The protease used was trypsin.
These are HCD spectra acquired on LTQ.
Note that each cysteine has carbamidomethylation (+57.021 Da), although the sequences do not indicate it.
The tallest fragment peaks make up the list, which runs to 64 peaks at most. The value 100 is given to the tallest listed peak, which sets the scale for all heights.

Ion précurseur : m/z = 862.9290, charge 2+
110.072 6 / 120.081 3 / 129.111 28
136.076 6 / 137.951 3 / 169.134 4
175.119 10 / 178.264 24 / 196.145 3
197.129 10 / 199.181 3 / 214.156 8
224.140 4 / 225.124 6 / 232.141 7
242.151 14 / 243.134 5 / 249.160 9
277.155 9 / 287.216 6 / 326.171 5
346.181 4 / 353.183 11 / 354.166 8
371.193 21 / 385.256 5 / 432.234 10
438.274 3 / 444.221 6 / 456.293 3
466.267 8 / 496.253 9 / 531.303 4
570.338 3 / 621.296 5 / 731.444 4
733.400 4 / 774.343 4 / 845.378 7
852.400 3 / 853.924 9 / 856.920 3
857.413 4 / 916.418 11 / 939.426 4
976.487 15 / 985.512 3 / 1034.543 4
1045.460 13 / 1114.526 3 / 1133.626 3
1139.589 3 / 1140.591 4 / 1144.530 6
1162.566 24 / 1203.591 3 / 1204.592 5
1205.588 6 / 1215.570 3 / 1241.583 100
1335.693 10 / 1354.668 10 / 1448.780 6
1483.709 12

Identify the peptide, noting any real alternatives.
QLELPVEAAYDYASR (prob. 0.99)

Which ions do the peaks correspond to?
{"136.076": "imm. Y", "169.134": "PV-CO internal", "175.119": "y1", "197.129": "PV internal", "214.156": "a2", "224.140": "b2-H2O", "225.124": "b2-NH3", "242.151": "b2", "243.134": "LE internal", "326.171": "PVE internal", "353.183": "b3-H2O", "354.166": "b3-NH3", "371.193": "b3", "466.267": "b4-H2O", "496.253": "y4", "621.296": "y11²⁺", "774.343": "y6", "845.378": "y7", "853.924": "precursor-H2O²⁺", "916.418": "y8", "1045.460": "y9", "1144.530": "y10", "1241.583": "y11", "1354.668": "y12", "1483.709": "y13"}

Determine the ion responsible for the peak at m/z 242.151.
The identity of the m/z 242.151 peak is b2: the first 2 residues (QL), charge 1+.

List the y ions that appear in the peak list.
y1, y4, y6, y7, y8, y9, y10, y11, y12 and y13.

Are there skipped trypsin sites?
No site was missed.

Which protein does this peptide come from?
Enoyl-CoA hydratase domain-containing protein 3, mitochondrial (RHE_CH01573, Q2K9W1), residues 232 to 246.